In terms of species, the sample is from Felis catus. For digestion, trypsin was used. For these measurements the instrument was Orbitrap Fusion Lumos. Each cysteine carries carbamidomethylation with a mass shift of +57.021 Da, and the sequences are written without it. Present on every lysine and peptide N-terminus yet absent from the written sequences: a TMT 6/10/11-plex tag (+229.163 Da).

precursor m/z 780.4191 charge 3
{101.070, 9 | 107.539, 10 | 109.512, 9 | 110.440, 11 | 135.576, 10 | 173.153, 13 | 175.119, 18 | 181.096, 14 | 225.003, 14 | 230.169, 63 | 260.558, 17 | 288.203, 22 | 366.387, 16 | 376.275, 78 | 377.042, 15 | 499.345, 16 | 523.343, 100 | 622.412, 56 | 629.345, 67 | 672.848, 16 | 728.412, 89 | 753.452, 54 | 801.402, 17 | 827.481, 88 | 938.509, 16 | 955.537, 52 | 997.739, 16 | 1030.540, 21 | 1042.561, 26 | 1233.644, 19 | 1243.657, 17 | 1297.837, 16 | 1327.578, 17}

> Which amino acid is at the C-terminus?
It is lysine (K).

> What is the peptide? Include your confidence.
1. VNGEVVQSSNTNQMVFK - 99%

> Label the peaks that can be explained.
y2 at 523.343; b5 at 728.412; b6 at 827.481; y1 at 376.275; b4 at 629.345; tag ion at 230.169; y3 at 622.412; y4 at 753.452; b7 at 955.537; b8 at 1042.561; b7-NH3 at 938.509; imm(Q) at 101.070

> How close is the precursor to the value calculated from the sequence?
The error is -0.1 ppm relative to the theoretical m/z of 780.4192.

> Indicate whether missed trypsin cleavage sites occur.
No.

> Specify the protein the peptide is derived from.
Fumarylacetoacetase-like C-terminal domain-containing protein (FAHD2A, A0ABI7Y0I2), residues 243 to 259.

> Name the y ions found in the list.
y1, y2, y3 and y4.